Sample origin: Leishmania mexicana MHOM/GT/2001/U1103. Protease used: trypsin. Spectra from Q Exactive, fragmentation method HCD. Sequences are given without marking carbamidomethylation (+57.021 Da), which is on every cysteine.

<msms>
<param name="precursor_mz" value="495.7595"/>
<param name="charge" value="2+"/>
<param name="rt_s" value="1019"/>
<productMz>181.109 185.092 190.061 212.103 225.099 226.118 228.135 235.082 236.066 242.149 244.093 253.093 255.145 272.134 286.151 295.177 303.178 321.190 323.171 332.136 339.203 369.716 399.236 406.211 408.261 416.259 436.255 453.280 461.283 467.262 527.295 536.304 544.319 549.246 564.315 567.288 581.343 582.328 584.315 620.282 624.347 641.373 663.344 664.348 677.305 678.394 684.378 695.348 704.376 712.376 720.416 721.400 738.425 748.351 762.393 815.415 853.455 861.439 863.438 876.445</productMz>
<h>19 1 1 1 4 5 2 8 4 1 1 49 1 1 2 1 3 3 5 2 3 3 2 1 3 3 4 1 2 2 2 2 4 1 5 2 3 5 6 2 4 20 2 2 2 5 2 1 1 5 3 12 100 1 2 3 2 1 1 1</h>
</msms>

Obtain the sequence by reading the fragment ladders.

Precursor record: m/z 495.7595 | charge 2+ | neutral mass 989.504 Da.

y ladder (C-terminus first), start = water + proton (19.018):
y2 303.178: +284.160 = a gap (could be Q + R, in either order)
y3 416.259: +113.081 = L/I
y4 544.319: +128.060 = Q
y5 641.373: +97.054 = P
y6 738.425: +97.052 = P
y7 853.455: +115.030 = D
From the last y ion up to MH+: 137.06 = H

Combined: HDPPQL[gap 284.160]. These steps give only the mass of each gap. I and L are not distinguished.

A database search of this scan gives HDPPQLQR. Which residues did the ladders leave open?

284.160: QR, 284.160 by calculation
Whole peptide: calculated 989.504 Da, measured 989.504.

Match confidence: 99%
Peaks accounted for: a2 at 225.099; internal PQ at 226.118; b2-H2O at 235.082; internal QL at 242.149; b2 at 253.093; y2-NH3 at 286.151; y2 at 303.178; y5^2 at 321.190; internal PPQ at 323.171; b3-H2O at 332.136; internal PQL at 339.203; y6^2 at 369.716; y3-NH3 at 399.236; y3 at 416.259; internal PPQL at 436.255; internal PQLQ at 467.262; y4-NH3 at 527.295; y4 at 544.319; internal PPQLQ at 564.315; y5-NH3 at 624.347; y5 at 641.373; y6-NH3 at 721.400; y6 at 738.425; y7 at 853.455